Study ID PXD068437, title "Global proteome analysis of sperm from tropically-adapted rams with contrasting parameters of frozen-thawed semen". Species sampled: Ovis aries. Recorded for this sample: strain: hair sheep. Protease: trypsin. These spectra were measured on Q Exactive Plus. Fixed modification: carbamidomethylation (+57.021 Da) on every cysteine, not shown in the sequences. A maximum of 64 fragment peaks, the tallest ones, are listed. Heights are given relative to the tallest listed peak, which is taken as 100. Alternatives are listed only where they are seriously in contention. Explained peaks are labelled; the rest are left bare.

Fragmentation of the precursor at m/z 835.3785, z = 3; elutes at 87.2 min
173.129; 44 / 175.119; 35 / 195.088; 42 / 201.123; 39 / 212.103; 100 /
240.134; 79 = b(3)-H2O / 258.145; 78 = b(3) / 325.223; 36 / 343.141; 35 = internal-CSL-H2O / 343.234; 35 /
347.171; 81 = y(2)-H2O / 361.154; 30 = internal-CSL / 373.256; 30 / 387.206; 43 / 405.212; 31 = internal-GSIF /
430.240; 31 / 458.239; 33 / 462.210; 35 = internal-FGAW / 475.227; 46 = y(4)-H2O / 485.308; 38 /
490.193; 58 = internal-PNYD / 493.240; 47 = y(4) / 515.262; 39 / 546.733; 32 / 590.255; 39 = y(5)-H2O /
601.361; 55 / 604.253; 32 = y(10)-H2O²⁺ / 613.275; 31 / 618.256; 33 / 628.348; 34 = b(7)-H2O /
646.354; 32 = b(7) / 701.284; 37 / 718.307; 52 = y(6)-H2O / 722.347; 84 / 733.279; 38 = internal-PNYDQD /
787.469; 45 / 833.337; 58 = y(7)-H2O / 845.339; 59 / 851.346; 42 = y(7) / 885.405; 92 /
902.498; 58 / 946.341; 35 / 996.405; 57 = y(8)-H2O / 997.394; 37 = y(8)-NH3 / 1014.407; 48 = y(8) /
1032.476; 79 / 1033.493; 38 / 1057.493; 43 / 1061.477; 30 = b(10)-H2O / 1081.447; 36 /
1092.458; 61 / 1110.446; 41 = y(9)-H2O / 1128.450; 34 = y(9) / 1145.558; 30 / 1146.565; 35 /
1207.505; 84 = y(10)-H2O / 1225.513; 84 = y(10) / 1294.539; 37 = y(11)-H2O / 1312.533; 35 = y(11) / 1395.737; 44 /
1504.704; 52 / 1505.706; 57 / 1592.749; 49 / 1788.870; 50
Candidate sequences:
- IGSIFGAWCSLSPNYDQDGAW[+31.9898]K - 40%
Precursor neutral mass: 2503.114 Da